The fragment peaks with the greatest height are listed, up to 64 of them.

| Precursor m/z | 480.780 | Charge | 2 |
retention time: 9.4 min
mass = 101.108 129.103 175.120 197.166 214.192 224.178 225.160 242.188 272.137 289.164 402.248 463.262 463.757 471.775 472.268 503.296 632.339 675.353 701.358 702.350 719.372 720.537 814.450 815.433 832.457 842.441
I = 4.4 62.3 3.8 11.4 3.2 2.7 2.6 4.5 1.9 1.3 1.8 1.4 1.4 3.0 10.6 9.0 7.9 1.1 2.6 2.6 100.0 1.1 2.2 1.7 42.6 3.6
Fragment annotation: y1 = 175.120 | y2 = 289.164 | y3 = 402.248 | y4 = 503.296 | y5 = 632.339 | y6 = 719.372 | y7 = 832.457 | b2 = 242.188 | y2-NH3 = 272.137 | y6-H2O = 701.358 | y6-NH3 = 702.350 | y7-H2O = 814.450 | y7-NH3 = 815.433 | b2-H2O = 224.178 | b2-NH3 = 225.160 | a1 = 101.108 | a2 = 214.192 | prec-H2O 2+ = 471.775 | prec-NH3 2+ = 472.268
Interpretation: KISETLNR
Confidence in the match: 99%
Not ruled out: none found
PTMs: none
Share of listed intensity explained: 72%
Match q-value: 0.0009
Protein: Putative adenylylsulfate reductase-associated electron transfer protein QmoB (SAMN02745219_03060, A0A1M6L585)
Position in protein: 686-693
Cleavage: one end was not made by the enzyme

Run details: Taxonomy: Desulfofundulus sp. TPOSR. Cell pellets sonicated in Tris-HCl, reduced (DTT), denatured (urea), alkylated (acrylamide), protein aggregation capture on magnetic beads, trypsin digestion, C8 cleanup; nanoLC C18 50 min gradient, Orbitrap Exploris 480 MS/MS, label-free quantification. Sample details: strain: TPOSR (DSM 110707); genome: GCF_011393055.1; material: cells; treatment: methanol (20 mM) as electron donor; time: mid-exponential phase. Enzyme: trypsin. Instrument: Orbitrap Exploris 480, HCD.